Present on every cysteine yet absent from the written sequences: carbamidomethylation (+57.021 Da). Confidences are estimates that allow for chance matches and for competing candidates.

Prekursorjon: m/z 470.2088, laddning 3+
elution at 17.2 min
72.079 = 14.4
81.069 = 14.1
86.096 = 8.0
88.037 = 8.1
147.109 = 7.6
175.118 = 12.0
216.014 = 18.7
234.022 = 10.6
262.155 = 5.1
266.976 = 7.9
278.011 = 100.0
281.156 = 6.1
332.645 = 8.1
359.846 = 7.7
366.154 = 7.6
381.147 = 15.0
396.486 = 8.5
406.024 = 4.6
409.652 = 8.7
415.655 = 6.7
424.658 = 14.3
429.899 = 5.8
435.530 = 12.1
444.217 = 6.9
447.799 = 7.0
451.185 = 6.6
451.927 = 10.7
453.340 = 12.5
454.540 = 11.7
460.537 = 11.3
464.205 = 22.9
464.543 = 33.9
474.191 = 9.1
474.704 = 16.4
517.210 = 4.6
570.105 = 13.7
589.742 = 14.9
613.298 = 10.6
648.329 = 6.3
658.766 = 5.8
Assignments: no assignments
Likeliest peptide: unknown
Measured neutral mass: 1407.605 Da

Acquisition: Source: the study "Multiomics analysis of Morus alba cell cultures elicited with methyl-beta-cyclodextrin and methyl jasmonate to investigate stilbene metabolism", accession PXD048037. Source species: Morus alba. Sample conditions: material: suspension culture cells; extract: total protein, phenol extraction, tryptic digest; time: 72 h. enzyme=trypsin. Acquisition details: instrument 6550 iFunnel Q-TOF LC/MS, fragmentation CID.